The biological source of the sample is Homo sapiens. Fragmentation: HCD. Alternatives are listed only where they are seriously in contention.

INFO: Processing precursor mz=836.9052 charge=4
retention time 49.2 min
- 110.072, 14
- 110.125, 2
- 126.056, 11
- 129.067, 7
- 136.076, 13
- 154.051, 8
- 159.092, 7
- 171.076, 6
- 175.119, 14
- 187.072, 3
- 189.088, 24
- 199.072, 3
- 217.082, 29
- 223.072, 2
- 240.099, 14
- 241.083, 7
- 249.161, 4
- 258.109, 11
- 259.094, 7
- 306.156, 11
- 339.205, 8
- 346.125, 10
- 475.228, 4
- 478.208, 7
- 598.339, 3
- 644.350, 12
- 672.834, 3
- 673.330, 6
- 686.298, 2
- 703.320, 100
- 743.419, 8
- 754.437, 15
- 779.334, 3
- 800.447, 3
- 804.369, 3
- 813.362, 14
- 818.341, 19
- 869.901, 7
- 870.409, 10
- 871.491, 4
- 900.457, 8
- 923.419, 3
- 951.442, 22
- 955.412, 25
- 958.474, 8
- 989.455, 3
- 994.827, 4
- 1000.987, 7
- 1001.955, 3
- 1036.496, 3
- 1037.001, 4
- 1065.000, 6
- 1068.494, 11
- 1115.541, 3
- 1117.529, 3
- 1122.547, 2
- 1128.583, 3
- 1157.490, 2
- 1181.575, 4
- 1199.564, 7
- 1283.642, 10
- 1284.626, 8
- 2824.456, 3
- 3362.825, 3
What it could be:
1) SEEQPAHPLQVGAVYLGEEELLHDPMGQDR	secure, 99%
Precursor mass error: +4.1 ppm
Bonds covered: 17 of 29
Protein: Thioredoxin domain-containing protein 15 (TXNDC15, Q96J42)
Position in protein: 44-73
Protein's organism: Homo sapiens
Residues the ladder does not order: S1-E2, Q4-H7, P8-Q10, G17-E20, P25-M26, G27-D29
Peaks accounted for: 175.119: y1, 475.228: y4, 703.320: y6, 818.341: y7, 955.412: y8, 478.208: y8^2+, 1068.494: y9, 1181.575: y10, 813.362: y14^2+, 869.901: y15^2+, 951.442: y16^2+, 1000.987: y17^2+, 1036.496: y18^2+, 1065.000: y19^2+, 1283.642: y23^2+, 217.082: b2, 346.125: b3, 779.334: b7, 1117.529: b10, 672.834: b13^2+, 686.298: y6-NH3, 804.369: y14-H2O^2+, 199.072: b2-H2O, 1199.564: b11-NH3, 189.088: a2, 1115.541: parent^3+, 129.067: int GA, 187.072: int GE, 240.099: int EQ-H2O, 241.083: int EE-H2O, 258.109: int EQ, 259.094: int EE, 306.156: int PAH, 339.205: int PLQ, 644.350: int PAHPLQ, 110.072: Imm-H, 136.076: Imm-Y, 870.409: y15^2+ isotope, 1037.001: y18^2+ isotope